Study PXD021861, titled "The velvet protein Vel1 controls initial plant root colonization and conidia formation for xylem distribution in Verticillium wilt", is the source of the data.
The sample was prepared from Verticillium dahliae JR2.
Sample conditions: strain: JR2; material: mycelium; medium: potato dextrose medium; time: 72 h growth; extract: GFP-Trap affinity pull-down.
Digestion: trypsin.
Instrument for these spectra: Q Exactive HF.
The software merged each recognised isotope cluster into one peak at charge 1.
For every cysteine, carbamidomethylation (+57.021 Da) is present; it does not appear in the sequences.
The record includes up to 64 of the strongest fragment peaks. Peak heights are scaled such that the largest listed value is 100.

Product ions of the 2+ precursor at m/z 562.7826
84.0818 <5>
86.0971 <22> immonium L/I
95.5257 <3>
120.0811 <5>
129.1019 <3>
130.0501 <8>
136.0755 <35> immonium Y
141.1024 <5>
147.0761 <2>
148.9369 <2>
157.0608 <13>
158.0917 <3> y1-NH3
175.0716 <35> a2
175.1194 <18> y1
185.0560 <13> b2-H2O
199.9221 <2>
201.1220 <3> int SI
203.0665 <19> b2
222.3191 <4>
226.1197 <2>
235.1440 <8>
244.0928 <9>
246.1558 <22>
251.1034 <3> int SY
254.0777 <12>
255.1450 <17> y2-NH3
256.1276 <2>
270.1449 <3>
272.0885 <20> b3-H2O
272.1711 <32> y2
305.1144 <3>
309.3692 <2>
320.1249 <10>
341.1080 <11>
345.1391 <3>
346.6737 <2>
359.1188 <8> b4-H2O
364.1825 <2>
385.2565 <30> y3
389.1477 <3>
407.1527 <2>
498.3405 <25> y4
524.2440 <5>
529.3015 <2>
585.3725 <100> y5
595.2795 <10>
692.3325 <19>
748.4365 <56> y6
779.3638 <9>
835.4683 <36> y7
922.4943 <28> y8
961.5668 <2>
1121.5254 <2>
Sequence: DSSSYSILPR
Match confidence: very strong, 99%
Modified residues: none
Calculated monoisotopic mass: 1123.5510 Da
Bond coverage: 8 of 9
Organism: Verticillium dahliae